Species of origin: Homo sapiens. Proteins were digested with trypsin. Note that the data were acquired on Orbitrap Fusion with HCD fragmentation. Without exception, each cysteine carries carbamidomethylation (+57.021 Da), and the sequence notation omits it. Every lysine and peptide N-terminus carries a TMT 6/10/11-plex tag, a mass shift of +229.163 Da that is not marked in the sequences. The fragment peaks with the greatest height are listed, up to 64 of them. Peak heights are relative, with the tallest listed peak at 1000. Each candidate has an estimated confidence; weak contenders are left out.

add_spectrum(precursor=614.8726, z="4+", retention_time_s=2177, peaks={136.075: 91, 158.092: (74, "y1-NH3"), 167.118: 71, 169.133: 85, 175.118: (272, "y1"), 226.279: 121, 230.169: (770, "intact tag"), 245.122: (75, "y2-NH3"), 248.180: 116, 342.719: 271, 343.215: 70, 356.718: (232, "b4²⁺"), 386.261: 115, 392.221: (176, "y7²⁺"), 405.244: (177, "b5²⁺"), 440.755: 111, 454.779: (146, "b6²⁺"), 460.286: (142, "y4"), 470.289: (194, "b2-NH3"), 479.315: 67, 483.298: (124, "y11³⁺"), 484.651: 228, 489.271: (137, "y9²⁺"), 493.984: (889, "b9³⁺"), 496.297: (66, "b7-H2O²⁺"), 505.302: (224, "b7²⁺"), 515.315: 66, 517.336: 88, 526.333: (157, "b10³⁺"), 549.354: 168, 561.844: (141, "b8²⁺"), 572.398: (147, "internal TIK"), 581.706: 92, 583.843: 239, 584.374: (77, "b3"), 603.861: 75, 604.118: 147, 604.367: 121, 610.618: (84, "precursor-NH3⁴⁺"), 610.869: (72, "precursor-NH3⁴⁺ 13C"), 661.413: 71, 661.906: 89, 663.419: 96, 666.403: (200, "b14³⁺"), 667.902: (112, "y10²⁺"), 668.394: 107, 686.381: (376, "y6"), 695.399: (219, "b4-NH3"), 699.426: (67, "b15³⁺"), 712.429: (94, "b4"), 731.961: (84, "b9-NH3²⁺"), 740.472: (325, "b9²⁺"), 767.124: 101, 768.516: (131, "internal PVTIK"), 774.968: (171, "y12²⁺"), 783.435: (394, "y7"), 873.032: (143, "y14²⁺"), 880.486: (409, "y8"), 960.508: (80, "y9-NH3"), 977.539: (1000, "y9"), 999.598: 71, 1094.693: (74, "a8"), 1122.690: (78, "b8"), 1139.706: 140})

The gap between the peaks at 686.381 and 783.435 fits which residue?
The residue matching the gap of 97.054 is proline (P), residue mass 97.053.

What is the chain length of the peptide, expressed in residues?
Residue count: 18.

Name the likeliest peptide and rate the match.
RTPQPVTIKPPPPEVVSR
Estimated confidence: confident, 99%

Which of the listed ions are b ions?
b3, b4, b5, b6, b7, b8, b9, b10, b14 and b15.

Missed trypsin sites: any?
Missed cleavages: 1; C-terminal to R1.